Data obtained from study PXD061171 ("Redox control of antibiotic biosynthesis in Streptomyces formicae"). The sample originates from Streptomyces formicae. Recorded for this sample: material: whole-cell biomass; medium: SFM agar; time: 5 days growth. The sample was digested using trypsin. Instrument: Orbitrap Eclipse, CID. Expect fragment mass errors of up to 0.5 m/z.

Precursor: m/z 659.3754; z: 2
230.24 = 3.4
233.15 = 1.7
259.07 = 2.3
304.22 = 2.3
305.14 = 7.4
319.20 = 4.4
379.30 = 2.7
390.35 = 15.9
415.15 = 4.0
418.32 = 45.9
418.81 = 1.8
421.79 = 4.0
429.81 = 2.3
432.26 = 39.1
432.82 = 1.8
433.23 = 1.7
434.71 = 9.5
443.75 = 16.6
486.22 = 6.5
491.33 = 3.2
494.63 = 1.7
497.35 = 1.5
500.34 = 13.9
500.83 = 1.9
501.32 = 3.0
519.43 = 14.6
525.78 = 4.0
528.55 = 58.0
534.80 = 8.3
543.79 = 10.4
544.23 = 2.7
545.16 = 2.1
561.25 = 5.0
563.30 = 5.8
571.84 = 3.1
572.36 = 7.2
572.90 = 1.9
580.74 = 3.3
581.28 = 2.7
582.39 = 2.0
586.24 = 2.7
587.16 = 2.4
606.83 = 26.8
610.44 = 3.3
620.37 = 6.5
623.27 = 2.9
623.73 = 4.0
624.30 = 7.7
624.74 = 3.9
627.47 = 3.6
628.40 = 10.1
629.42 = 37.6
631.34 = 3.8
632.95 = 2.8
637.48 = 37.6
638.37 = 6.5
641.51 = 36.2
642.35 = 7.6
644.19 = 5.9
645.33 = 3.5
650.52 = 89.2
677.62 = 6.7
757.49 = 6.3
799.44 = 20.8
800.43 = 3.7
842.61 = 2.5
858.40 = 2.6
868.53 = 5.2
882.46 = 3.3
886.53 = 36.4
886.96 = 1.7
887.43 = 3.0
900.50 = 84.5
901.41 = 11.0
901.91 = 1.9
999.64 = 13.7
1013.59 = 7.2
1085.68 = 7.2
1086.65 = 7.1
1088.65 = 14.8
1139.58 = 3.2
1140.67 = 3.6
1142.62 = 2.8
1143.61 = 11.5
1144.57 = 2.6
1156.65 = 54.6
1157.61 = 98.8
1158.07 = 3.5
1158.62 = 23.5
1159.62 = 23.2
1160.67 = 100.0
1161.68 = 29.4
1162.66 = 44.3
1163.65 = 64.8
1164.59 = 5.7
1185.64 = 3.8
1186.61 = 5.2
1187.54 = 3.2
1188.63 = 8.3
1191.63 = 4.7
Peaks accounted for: 319.20 y3; 390.35 a1; 418.32 b1; 432.26 y4; 443.75 b5++; 500.34 b6++; 519.43 b2; 543.79 b7++; 561.25 y5; 628.40 a3; 650.52 precursor-H2O++; 757.49 b4; 799.44 y7; 800.43 y7 isotope; 868.53 b5-H2O; 882.46 y8-H2O; 886.53 b5; 900.50 y8; 901.41 y8 isotope; 999.64 b6; 1086.65 b7; 1143.61 b8; 1144.57 b8 isotope
Likeliest peptide: [+304.2071]-ITHTEISGR - 99%
Mods: a TMTpro tag on the N-terminus; Chemical formula: C50[13C]7H97N15[15N]2O18; Error: -0.8 ppm; Matched intensity: 34%; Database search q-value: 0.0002; Protein match: Alkaline serine exoprotease A (KY5_1576, A0A291Q560); Species: Streptomyces formicae